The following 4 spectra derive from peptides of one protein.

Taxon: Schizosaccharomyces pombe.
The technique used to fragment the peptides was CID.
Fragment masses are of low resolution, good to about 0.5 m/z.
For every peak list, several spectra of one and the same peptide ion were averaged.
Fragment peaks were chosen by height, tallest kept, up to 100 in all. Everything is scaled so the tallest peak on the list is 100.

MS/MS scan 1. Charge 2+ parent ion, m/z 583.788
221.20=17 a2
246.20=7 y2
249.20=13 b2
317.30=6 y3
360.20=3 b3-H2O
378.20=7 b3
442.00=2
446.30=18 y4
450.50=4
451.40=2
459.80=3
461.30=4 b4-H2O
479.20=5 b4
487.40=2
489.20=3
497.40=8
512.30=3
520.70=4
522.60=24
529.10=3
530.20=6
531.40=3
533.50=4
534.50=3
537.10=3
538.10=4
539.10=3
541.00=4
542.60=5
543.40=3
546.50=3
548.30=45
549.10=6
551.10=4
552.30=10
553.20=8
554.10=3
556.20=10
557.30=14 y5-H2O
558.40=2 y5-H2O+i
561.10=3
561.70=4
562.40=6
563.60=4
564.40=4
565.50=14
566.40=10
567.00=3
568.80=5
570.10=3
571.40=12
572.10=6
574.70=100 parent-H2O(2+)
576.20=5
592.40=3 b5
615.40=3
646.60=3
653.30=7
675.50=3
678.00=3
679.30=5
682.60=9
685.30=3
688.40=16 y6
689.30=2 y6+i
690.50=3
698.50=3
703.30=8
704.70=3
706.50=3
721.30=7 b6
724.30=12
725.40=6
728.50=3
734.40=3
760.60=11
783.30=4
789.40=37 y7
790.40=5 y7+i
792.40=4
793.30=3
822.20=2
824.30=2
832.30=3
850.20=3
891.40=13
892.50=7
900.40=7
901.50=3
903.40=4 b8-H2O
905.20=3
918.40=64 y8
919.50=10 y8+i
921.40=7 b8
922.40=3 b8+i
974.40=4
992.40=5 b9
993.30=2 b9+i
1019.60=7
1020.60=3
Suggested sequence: TFETLEEAAR (99%)

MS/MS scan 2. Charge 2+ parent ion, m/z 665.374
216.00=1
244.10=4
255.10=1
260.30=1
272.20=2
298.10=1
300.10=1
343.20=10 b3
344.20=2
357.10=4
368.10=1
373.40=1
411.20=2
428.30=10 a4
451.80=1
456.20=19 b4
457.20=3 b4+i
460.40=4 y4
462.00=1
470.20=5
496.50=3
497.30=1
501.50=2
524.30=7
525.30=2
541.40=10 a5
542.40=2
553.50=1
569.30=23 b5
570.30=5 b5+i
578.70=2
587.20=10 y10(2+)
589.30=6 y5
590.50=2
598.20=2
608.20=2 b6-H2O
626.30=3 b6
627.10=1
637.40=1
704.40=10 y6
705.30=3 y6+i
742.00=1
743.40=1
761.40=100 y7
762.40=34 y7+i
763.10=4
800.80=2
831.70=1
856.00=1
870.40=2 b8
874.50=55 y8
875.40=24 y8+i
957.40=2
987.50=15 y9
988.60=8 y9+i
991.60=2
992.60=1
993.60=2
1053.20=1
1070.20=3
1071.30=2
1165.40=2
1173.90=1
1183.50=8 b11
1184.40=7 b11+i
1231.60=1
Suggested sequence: VGWLIGDESLIK (99%)

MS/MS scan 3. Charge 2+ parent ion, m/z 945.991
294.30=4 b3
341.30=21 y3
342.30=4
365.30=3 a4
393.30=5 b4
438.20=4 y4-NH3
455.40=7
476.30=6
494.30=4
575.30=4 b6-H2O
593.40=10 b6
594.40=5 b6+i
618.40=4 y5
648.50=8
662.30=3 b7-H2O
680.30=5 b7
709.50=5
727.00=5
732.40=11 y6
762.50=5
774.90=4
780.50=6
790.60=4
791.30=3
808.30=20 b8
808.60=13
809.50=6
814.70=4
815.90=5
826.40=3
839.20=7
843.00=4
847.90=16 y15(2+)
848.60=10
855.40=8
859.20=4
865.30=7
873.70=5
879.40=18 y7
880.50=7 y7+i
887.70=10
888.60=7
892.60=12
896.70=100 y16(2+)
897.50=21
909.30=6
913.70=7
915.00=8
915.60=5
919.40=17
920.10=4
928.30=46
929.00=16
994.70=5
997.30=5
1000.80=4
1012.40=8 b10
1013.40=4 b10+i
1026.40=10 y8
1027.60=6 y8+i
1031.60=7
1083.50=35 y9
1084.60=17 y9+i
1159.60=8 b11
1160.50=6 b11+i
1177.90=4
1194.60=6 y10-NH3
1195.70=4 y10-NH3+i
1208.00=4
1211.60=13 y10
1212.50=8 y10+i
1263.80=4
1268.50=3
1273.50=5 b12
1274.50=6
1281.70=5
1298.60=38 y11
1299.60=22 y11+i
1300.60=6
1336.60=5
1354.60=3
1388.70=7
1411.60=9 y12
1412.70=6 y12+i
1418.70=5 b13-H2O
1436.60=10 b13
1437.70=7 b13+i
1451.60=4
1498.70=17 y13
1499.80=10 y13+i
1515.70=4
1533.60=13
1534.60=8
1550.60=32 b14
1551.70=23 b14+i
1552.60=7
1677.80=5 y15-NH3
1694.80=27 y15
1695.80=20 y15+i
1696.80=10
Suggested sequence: VPPVSLSQGFFNYNPPK (99%)

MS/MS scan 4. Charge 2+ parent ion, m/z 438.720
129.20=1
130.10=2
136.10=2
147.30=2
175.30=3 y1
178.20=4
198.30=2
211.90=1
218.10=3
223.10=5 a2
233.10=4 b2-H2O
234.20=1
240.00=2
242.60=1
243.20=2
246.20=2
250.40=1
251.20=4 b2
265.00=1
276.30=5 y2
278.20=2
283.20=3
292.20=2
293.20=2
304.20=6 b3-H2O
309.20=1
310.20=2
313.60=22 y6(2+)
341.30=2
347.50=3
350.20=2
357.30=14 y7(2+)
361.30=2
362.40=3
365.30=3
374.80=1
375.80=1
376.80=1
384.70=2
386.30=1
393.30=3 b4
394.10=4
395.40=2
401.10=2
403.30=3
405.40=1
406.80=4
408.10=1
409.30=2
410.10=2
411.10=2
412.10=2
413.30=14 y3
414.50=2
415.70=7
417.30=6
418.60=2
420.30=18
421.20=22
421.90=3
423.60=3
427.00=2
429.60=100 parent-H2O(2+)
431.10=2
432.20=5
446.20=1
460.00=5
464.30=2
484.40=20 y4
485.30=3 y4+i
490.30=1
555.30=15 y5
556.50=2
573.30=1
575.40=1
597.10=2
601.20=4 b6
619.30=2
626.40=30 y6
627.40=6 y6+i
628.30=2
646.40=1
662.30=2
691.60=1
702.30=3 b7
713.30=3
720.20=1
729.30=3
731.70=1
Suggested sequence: YSAAAHTR (99%)

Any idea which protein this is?
Uncharacterized aminotransferase C6B12.04c (SPAC6B12.04c, O14209).

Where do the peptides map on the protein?
VPPVSLSQGFFNYNPPK (32-48), VGWLIGDESLIK (258-269), YSAAAHTR (270-277), TFETLEEAAR (403-412).

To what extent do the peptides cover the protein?
That is 47 of 421 residues, so 11%.